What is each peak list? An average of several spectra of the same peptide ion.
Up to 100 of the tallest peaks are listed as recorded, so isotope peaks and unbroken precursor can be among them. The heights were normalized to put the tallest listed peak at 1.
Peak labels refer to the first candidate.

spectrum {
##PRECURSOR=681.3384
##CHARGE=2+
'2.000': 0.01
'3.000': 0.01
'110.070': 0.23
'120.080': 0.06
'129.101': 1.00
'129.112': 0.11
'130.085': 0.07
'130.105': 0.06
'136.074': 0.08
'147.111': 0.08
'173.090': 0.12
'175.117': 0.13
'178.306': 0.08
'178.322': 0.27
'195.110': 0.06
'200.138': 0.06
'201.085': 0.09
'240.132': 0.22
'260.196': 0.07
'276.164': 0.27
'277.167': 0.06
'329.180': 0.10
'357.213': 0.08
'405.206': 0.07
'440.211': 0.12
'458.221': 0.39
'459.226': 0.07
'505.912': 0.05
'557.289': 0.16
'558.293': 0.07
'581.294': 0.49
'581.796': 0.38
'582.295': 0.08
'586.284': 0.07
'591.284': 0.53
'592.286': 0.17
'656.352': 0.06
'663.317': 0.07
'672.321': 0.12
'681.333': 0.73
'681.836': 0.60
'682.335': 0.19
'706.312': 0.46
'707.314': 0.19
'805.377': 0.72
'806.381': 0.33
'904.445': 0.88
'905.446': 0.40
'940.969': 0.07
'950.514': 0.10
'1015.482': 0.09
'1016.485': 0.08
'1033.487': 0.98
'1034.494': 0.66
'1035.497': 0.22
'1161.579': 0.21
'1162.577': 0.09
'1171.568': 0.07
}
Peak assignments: [(129.112, "Imm-R"), (173.090, "a(2)"), (175.117, "y(1)"), (201.085, "b(2)"), (276.164, "y(2)"), (277.167, "y(2) M+1"), (329.180, "b(3)"), (357.213, "internal-KEV"), (405.206, "y(3)"), (440.211, "b(4)-H2O"), (458.221, "b(4)"), (459.226, "b(4) M+1"), (557.289, "b(5)"), (558.293, "b(5) M+1"), (581.294, "y(9) 2+"), (581.796, "y(9) 2+ M+1"), (582.295, "y(9) 2+ M+2"), (591.284, "y(4)"), (592.286, "y(4) M+1"), (656.352, "b(6)"), (672.321, "parent-H2O 2+"), (681.333, "parent 2+"), (681.836, "parent 2+ M+1"), (682.335, "parent 2+ M+2"), (706.312, "y(5)"), (707.314, "y(5) M+1"), (805.377, "y(6)"), (806.381, "y(6) M+1"), (904.445, "y(7)"), (905.446, "y(7) M+1"), (1015.482, "y(8)-H2O"), (1016.485, "y(8)-H2O M+1"), (1033.487, "y(8)"), (1034.494, "y(8) M+1"), (1035.497, "y(8) M+2"), (1161.579, "y(9)"), (1162.577, "y(9) M+1")]
Candidate: AEKEVVDWETR
Posterior probability: 0.99
Matched intensity: 79% | Cleavages seen: 9 of 10 | Source protein: UPF0337 protein YjbJ (yjbJ, P68206) | Protein's organism: Escherichia coli | Order taken from the database: A1-E2

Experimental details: The specimen is from Escherichia coli. Fragmentation: HCD.